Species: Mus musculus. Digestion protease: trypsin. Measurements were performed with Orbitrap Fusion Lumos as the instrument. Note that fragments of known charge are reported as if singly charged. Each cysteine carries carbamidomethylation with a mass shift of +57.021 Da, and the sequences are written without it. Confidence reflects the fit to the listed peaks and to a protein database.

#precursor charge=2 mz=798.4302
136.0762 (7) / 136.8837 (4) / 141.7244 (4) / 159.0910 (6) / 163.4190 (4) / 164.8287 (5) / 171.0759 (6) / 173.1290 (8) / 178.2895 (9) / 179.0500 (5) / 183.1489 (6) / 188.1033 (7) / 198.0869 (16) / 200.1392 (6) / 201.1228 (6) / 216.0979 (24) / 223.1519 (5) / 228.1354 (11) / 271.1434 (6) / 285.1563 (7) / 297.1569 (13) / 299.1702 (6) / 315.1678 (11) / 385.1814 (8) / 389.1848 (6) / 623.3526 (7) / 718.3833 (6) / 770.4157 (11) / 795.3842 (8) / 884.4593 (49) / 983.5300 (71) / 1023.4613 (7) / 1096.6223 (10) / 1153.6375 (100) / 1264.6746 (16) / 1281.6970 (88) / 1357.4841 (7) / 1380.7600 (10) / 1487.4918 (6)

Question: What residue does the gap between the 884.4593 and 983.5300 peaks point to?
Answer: The interval measures 99.0707 and matches valine (V), residue mass 99.0684.

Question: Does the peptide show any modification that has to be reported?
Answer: No modification to report.

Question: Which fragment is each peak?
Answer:
623.3526 → y5
770.4157 → y6 +F
884.4593 → y7 +N
983.5300 → y8 +V
1096.6223 → y9 +I
1153.6375 → y10 +G
1281.6970 → y11 +Q
1380.7600 → y12 +V
216.0979 → b2 +NT
315.1678 → b3 +V
1264.6746 → y11-NH3
198.0869 → b2-H2O
297.1569 → b3-H2O
188.1033 → a2
173.1290 → int. TV-CO
200.1392 → int. VQ-CO
201.1228 → int. TV
228.1354 → int. VQ
285.1563 → int. VQG
299.1702 → int. QGI
136.0762 → imm(Y)

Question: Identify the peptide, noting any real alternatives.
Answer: NTVQGIVNFYTALR, 99%

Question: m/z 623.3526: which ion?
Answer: m/z 623.3526 represents y5, namely the last 5 residues (YTALR), charge 1+.

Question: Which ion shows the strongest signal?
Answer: The peak at m/z 1153.6375 belongs to y10, i.e. the last 10 residues (GIVNFYTALR), charge 1+.

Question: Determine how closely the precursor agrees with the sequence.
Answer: Theoretical m/z 798.4306; mass error -0.6 ppm.